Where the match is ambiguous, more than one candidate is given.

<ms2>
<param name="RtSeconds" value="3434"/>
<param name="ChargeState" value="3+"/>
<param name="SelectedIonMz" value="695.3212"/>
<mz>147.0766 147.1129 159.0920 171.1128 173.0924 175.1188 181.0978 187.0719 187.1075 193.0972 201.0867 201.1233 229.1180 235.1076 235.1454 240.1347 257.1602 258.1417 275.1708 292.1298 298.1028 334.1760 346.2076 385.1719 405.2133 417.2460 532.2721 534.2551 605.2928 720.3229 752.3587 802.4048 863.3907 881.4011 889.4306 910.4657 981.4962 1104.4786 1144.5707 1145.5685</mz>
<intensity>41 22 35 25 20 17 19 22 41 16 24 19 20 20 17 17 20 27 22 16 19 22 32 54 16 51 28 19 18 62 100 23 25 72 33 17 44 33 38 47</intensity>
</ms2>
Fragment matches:
* 147.11 = y1 +K
* 275.17 = y2 +Q
* 346.21 = y3 +A
* 417.25 = y4 +A
* 532.27 = y5 +D
* 752.36 = y7 +GY
* 881.40 = y8 +E
* 171.11 = b2 +LG
* 334.18 = b3 +Y
* 405.21 = b4 +A
* 534.26 = b5 +E
* 605.29 = b6 +A
* 720.32 = b7 +D
* 1104.48 = b11
* 257.16 = y2-H2O
* 258.14 = y2-NH3
* 863.39 = y8-H2O
* 173.09 = TA internal
* 187.07 = AD internal
* 201.09 = AE internal
* 201.12 = VE-CO internal
* 229.12 = VE internal
* 235.11 = YA internal
* 292.13 = GYA internal
* 385.17 = ADPT internal
Best match: LGYAEADPTADVEGYDAAQK, probability 99%
Theoretical neutral mass: 2082.9382 Da; Precursor error: +1.7 ppm; Intensity explained: 65%; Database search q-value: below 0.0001; Neutral mass: 2082.942 Da; Stretches of unproven order: L1-G2, P8-D11, G14-Y15

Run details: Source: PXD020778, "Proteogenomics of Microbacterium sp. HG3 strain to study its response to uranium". Species: Microbacterium sp. Experimental condition: strain: HG3. The digest was prepared with trypsin. Run on Q Exactive HF.